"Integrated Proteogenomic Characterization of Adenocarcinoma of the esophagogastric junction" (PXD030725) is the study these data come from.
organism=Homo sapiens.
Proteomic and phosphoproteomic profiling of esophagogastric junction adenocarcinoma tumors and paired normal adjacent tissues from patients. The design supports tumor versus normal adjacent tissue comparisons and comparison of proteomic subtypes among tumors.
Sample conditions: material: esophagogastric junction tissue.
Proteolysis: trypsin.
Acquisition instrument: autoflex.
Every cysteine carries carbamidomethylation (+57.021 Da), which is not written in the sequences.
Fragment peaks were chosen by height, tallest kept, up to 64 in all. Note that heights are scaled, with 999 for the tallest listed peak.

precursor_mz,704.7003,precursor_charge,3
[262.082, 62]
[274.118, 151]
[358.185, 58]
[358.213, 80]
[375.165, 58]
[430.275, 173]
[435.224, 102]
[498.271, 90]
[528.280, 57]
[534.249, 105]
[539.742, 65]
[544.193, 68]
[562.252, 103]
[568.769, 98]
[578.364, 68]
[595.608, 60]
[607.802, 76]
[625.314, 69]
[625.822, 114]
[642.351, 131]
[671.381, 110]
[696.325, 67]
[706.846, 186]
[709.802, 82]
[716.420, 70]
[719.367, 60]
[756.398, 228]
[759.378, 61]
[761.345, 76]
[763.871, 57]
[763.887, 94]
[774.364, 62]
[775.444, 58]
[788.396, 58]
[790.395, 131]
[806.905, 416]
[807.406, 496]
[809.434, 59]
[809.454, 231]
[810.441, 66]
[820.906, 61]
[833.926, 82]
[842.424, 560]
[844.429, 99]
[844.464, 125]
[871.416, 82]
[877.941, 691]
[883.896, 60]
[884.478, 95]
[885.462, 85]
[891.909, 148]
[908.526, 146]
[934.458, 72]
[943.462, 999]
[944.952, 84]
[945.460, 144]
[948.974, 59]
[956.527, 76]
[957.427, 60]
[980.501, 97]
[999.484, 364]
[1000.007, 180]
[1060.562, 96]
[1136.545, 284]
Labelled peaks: 430.275: y4, 642.351: y6, 756.398: y7, 999.484: y9, 1136.545: y10, 568.769: y10^2, 625.314: y11^2, 706.846: y12^2, 806.905: y14^2, 842.424: y15^2, 877.941: y16^2, 943.462: y17^2, 1000.007: y18^2, 358.213: b3, 528.280: y5-NH3, 934.458: y17-H2O^2, 435.224: int. ASIY, 807.406: y14^2+i
First choice: LLMAASIYLHDQNPDAALR
How sure: firm
Not ruled out: nothing close
Molecular formula: C93H150N26O28S
Cleavages seen: 12 of 18
Protein match: Coatomer subunit epsilon (COPE, O14579)
Neutral mass: 2111.079 Da
Cleavage: one end was not made by the enzyme